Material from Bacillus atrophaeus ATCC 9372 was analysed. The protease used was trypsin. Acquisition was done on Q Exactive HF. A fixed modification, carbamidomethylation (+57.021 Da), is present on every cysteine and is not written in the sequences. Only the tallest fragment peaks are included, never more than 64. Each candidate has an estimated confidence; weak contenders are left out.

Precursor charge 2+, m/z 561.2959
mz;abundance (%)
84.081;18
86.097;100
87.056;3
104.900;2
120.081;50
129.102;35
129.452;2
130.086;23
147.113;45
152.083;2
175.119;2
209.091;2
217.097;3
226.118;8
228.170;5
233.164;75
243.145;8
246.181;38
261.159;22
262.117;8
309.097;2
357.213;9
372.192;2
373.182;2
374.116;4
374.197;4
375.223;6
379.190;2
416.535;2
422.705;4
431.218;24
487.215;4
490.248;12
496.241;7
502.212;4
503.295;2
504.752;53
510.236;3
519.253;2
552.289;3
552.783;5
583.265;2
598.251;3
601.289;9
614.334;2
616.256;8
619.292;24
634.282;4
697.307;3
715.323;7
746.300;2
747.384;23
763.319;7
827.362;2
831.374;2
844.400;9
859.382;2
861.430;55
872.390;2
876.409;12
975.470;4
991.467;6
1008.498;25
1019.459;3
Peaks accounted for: 147.113 y1 +K | 246.181 y2 +V | 375.223 y3 +E | 490.248 y4 +D | 619.292 y5 +E | 747.384 y6 +K | 374.197 y6^2 | 861.430 y7 +N | 431.218 y7^2 | 1008.498 y8 +F | 504.752 y8^2 | 261.159 b2 +IF | 503.295 b4 +NK | 876.409 b7 +EDE | 975.470 b8 +V | 129.102 y1-H2O | 130.086 y1-NH3 | 228.170 y2-H2O | 357.213 y3-H2O | 844.400 y7-NH3 | 422.705 y7-NH3^2 | 991.467 y8-NH3 | 496.241 y8-NH3^2 | 614.334 b5-H2O | 859.382 b7-NH3 | 233.164 a2 | 552.289 prec-H2O^2 | 552.783 prec-NH3^2 | 243.145 int(NK) | 262.117 int(FN) | 374.116 int(EDE) | 487.215 int(NKED) | 502.212 int(KEDE) | 519.253 int(FNKE) | 84.081 imm. K-NH3 | 86.097 imm. L/I | 87.056 imm. N | 120.081 imm. F
Proposed sequence: IFNKEDEVK
Chance of being right: 0.99
Mods: none
Molecular formula: C50H80N12O17
Calculated monoisotopic mass: 1120.5764 Da
Precursor mass error: +0.7 ppm
Cleavages seen: 8 of 8
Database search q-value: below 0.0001
Source protein: Iron-siderophore ABC transporter (Binding lipoprotein) (BATR1942_20615, A0ABM5M4E2)
Protein's organism: Bacillus atrophaeus
Observed mass: 1120.577 Da